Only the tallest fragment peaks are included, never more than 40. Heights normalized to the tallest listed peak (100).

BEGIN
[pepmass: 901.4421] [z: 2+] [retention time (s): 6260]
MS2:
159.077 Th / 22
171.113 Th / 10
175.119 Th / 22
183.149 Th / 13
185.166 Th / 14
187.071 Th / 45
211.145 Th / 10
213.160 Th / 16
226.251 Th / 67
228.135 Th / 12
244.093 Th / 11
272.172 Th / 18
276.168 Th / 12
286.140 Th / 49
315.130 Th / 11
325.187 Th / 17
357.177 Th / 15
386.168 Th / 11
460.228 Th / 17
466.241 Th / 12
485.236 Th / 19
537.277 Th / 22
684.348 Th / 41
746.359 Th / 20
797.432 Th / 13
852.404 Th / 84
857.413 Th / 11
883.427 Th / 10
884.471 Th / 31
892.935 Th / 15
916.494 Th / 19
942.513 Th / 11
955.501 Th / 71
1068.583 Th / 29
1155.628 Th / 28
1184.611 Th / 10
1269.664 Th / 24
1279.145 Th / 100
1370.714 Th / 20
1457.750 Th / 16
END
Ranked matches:
* GGETSTNSIASIFAW[Trp->Kynurenin]TR - probable
Share of listed intensity explained: 37%
Cleavages seen: 14 of 16
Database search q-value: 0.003
Observed mass: 1800.870 Da
Residues whose order the peaks leave open: G1-E3
Peak identities: {"955.501": "y8+", "684.348": "y5+", "884.471": "y7+", "1068.583": "y9+", "1155.628": "y10+", "1269.664": "y11+", "537.277": "y4+", "175.119": "y1+", "1370.714": "y12+", "1457.750": "y13+", "892.935": "p-NH3++", "797.432": "y6+", "466.241": "y3+", "276.168": "y2+", "244.093": "b3+"}

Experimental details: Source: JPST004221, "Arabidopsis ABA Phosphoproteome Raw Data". The sample was sourced from Arabidopsis thaliana. Conditions of this sample: strain: Col-0; genotype: wild type; material: shoot; treatment: abscisic acid (ABA); dose: 50 µM; time: 90 min; extract: phosphopeptide enrichment (HAMMOC). Protease used: trypsin. Peptides were fragmented with HCD and the spectra were recorded on Q Exactive.